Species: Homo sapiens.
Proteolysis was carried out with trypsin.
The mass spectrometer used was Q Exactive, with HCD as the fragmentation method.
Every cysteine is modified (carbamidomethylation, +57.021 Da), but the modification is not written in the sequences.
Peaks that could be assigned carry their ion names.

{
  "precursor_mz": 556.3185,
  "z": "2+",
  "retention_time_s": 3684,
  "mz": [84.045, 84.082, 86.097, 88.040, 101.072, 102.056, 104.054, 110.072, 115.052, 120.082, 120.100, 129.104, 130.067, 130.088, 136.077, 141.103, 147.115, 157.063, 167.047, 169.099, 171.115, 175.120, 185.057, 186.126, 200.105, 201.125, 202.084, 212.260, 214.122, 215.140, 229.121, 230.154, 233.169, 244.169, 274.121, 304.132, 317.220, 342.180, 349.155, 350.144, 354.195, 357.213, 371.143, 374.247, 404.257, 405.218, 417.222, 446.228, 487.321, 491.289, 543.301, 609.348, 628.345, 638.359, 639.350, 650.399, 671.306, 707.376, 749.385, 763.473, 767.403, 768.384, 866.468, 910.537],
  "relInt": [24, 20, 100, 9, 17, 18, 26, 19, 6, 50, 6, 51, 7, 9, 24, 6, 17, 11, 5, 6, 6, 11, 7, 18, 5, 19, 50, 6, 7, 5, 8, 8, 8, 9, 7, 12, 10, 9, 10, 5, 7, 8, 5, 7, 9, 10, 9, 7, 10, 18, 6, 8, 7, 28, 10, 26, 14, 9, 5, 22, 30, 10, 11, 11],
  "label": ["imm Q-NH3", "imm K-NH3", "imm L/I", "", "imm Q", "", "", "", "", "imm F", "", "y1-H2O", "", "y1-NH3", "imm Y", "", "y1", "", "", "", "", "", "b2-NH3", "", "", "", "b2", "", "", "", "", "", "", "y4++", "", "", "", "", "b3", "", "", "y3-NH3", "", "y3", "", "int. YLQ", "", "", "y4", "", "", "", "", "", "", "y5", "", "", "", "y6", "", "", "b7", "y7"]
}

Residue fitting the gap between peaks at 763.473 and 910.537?
Observed difference: 147.064. Matching residue: phenylalanine (F). Residue mass: 147.068.

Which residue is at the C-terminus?
Lysine, K.

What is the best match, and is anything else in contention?
SNFLYLQVK (prob. 0.99)

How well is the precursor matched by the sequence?
Theory gives m/z 556.3109; the error is then +13.6 ppm.